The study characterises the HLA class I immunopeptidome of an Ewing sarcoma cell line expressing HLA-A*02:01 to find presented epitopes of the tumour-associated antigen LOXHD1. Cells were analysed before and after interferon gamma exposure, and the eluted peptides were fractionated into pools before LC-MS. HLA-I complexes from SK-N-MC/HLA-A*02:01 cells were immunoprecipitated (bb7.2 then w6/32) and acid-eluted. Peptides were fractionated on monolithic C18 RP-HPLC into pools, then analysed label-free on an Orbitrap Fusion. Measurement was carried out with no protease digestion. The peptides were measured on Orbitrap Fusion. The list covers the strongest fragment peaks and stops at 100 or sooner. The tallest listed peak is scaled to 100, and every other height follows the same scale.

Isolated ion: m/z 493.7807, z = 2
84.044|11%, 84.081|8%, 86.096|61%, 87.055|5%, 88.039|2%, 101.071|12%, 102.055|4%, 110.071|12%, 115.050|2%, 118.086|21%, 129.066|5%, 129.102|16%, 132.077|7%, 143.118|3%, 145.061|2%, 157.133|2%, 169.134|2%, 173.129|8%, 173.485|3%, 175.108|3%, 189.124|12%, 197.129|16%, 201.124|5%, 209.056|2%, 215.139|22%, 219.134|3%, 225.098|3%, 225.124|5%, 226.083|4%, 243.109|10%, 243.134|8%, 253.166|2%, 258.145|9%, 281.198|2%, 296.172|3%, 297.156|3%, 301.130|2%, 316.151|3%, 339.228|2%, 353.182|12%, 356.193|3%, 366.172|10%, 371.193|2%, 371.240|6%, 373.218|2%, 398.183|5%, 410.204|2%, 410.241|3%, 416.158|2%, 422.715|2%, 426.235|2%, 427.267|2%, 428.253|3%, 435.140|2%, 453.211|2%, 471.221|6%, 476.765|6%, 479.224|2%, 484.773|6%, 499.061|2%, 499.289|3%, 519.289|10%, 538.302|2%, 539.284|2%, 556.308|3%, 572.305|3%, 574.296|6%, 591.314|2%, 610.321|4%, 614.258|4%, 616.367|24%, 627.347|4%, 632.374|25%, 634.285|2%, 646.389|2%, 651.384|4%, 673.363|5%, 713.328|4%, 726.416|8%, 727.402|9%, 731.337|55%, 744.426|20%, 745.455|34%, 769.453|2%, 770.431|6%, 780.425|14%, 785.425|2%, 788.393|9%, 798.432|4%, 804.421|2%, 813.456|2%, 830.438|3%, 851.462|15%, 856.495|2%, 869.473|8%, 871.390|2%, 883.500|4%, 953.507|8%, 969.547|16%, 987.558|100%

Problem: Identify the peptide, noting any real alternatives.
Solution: EIQGKIEAV (very strong)

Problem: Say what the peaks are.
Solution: y1 = 118.086 | y2 = 189.124 | y6 = 616.367 | y7 = 744.426 | b2 = 243.134 | b3 = 371.193 | b5 = 556.308 | b7 = 798.432 | b8 = 869.473 | y7-H2O = 726.416 | y7-NH3 = 727.402 | b2-H2O = 225.124 | b3-H2O = 353.182 | b4-H2O = 410.204 | b5-H2O = 538.302 | b5-NH3 = 539.284 | b6-H2O = 651.384 | b7-H2O = 780.425 | b8-H2O = 851.462 | b8-H2O++ = 426.235 | a1 = 102.055 | a2 = 215.139 | p-H2O++ = 484.773 | int IQGK = 427.267 | int GKIE = 428.253 | Imm-E-H2O = 84.044 | Imm-K-NH3 = 84.081 | Imm-L/I = 86.096 | Imm-Q = 101.071

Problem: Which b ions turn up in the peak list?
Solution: b2, b3, b5, b7 and b8.